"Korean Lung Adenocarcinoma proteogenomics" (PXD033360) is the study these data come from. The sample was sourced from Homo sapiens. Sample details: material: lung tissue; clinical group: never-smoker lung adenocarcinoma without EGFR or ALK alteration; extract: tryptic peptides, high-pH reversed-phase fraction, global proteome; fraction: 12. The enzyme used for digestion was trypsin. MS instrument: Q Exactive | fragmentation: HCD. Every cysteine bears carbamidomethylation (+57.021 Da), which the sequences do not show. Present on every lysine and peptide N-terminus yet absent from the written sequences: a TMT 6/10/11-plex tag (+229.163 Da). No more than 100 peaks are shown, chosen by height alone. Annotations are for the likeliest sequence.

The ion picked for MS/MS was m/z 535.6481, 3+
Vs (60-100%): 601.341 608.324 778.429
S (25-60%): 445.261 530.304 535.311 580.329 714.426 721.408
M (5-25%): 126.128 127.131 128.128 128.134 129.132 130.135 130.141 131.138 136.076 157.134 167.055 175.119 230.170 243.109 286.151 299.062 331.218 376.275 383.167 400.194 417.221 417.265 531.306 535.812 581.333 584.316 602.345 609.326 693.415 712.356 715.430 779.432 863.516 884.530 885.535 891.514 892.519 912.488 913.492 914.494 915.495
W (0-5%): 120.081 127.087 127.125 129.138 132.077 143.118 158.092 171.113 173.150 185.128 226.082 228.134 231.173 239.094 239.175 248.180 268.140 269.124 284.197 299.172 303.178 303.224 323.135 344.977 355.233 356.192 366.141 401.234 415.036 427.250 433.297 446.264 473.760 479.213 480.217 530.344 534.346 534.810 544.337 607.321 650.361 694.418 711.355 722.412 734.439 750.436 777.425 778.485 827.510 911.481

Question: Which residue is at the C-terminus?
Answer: R, that is, arginine.

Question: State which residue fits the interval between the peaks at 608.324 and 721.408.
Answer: Difference 113.084, in line with leucine or isoleucine (L/I) (residue mass 113.084).

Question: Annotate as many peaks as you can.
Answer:
- 175.12: y1
- 303.18: y2
- 417.22: y3
- 530.30: y4
- 601.34: y5
- 714.43: y6
- 827.51: y7
- 884.53: y8
- 331.22: b1
- 445.26: b2
- 608.32: b3
- 721.41: b4
- 778.43: b5
- 891.51: b6
- 158.09: y1-NH3
- 286.15: y2-NH3
- 400.19: y3-NH3
- 584.32: y5-NH3
- 427.25: b2-H2O
- 303.22: a1
- 417.27: a2
- 580.33: a3
- 693.42: a4
- 750.44: a5
- 863.52: a6
- 143.12: int LG-CO
- 157.13: int LA-CO
- 171.11: int LG
- 185.13: int LA
- 228.13: int IN
- 243.11: int NQ
- 284.20: int LGL
- 299.17: int AIN
- 355.23: int GLLA
- 356.19: int INQ
- 136.08: immonium Y
- 230.17: tag ion
- 126.13: reporter
- 127.13: reporter
- 127.13: reporter
- 128.13: reporter
- 128.13: reporter
- 129.13: reporter
- 129.14: reporter
- 130.14: reporter
- 130.14: reporter
- 131.14: reporter
- 231.17: tag ion M+1
- 446.26: b2 M+1
- 531.31: y4 M+1
- 581.33: a3 M+1
- 602.35: y5 M+1
- 609.33: b3 M+1
- 694.42: a4 M+1
- 715.43: y6 M+1
- 722.41: b4 M+1
- 779.43: b5 M+1
- 885.54: y8 M+1
- 892.52: b6 M+1

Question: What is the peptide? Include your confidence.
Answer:
  TNYLGLLAINQR | 99%

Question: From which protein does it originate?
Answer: Eosinophil peroxidase (EPX, P11678), residues 329 to 340.

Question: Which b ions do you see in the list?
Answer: b1, b2, b3, b4, b5 and b6.

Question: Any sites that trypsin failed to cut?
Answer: Missed cleavages: none.